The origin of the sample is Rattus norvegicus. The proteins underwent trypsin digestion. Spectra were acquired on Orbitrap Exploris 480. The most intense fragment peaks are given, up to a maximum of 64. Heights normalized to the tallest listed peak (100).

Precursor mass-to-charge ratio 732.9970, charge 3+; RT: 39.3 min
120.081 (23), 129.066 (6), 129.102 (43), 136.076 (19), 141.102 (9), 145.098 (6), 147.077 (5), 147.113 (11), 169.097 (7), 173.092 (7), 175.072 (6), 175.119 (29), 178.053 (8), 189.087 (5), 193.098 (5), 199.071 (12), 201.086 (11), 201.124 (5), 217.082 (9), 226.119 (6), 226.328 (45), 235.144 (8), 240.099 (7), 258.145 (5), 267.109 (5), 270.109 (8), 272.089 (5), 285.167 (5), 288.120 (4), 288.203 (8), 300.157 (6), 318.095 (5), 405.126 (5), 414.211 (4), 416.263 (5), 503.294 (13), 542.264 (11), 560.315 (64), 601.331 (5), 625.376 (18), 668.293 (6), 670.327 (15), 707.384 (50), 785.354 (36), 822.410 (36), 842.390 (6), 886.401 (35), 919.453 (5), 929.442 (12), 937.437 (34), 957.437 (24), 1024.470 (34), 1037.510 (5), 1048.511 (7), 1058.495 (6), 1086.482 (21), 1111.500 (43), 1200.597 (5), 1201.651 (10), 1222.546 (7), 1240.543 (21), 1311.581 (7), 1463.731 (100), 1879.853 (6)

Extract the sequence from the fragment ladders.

The precursor sits at m/z 732.9970 with charge 3+, so the neutral mass is 2195.969 Da.

Take water plus a proton (19.018) as the start and read the y series from the C-terminus:
y1 175.119: +156.101 = R
y2 288.203: +113.084 = L/I
y3 416.263: +128.060 = Q
y4 503.294: +87.031 = S
y5 560.315: +57.021 = G
y6 707.384: +147.069 = F
y7 822.410: +115.026 = D
y8 937.437: +115.027 = D
y9 1024.470: +87.033 = S
y10 1111.500: +87.030 = S
y11 1240.543: +129.043 = E
y12 1311.581: +71.038 = A
From: last y ion; to: whole peptide (MH+); difference: 885.40 = a stretch that the mass alone does not identify

b series, reading in from the N-terminus, initial value a proton (1.007):
b2 285.167: +284.160 = a gap that may be Q + R (this step gives no order)
b3 414.211: +129.044 = E
b4 542.264: +128.053 = Q
b5 670.327: +128.063 = Q
b6 785.354: +115.027 = D
b7 886.401: +101.047 = T
b8 957.437: +71.036 = A
b9 1086.482: +129.045 = E

Together the steps give (284.160 Da)EQQDTAESSDDFGSQLR, with each open stretch written as its mass. Each L may be isoleucine.

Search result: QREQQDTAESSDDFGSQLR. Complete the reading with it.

- QR: calculated 284.160, observed 284.160
The whole peptide comes to 2195.968 Da, against 2195.969 measured.

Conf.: 0.98
Peak identities:
m/z 120.081: imm. F
m/z 145.098: internal TA-CO
m/z 147.077: internal SS-CO
m/z 173.092: internal TA
m/z 175.072: internal SS
m/z 175.119: y1
m/z 189.087: internal DT-CO
m/z 199.071: internal DT-H2O
m/z 201.086: internal AE
m/z 217.082: internal DT
m/z 270.109: internal DTA-H2O
m/z 285.167: b2
m/z 288.120: internal DTA
m/z 288.203: y2
m/z 318.095: internal SDD
m/z 405.126: internal SSDD
m/z 414.211: b3
m/z 416.263: y3
m/z 503.294: y4
m/z 542.264: b4
m/z 560.315: y5
m/z 670.327: b5
m/z 707.384: y6
m/z 785.354: b6
m/z 822.410: y7
m/z 886.401: b7
m/z 929.442: a8
m/z 937.437: y8
m/z 957.437: b8
m/z 1024.470: y9
m/z 1086.482: b9
m/z 1111.500: y10
m/z 1240.543: y11
m/z 1311.581: y12